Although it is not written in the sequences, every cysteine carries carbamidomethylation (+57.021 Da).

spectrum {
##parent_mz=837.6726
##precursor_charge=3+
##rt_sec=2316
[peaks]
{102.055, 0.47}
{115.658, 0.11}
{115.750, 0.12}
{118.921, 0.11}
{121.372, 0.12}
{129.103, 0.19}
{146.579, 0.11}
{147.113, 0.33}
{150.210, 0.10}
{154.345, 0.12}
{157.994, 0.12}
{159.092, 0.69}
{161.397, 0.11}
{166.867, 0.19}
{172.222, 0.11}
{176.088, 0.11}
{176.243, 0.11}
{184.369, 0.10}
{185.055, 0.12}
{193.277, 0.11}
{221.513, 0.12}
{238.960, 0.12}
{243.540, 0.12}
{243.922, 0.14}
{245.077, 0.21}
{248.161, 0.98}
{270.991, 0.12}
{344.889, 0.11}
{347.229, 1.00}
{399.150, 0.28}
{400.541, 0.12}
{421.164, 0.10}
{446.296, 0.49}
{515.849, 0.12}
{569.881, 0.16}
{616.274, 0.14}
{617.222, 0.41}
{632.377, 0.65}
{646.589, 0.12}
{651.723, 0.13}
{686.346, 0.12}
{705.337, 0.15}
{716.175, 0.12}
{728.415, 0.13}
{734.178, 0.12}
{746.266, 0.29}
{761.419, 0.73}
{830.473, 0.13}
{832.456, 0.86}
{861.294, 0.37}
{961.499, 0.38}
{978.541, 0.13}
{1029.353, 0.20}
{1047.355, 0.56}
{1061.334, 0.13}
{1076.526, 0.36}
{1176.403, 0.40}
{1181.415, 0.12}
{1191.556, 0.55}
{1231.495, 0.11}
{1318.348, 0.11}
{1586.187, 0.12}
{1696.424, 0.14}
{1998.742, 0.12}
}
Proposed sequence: GPDEAM[Oxidation]EDGEEGSDDEAEWVVTK [99%]
Elemental formula: C102H151N25O47S
Theoretical neutral mass: 2509.9915 Da
Matched intensity: 67%
Cleavages seen: 16 of 22
Fragment assignments:
102.055 → imm E
129.103 → y1-H2O
147.113 → y1
159.092 → imm W
245.077 → internal DE
248.161 → y2
347.229 → y3
399.150 → b4
446.296 → y4
617.222 → b6
632.377 → y5
746.266 → b7
761.419 → y6
832.456 → y7
861.294 → b8
961.499 → y8
1029.353 → b10-H2O
1047.355 → b10
1076.526 → y9
1176.403 → b11
1191.556 → y10

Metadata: Source organism: Homo sapiens. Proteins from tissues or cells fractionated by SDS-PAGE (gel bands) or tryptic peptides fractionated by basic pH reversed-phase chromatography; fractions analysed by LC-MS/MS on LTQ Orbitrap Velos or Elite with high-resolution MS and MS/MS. Experimental condition: clinical group: histologically normal; time: adult; material: adrenal gland; extract: basic reversed-phase peptide fractionation; method: basic reversed-phase fractionation, LTQ Orbitrap Velos; fraction: 31. Proteolysis was carried out with trypsin. Ions fragmented via HCD.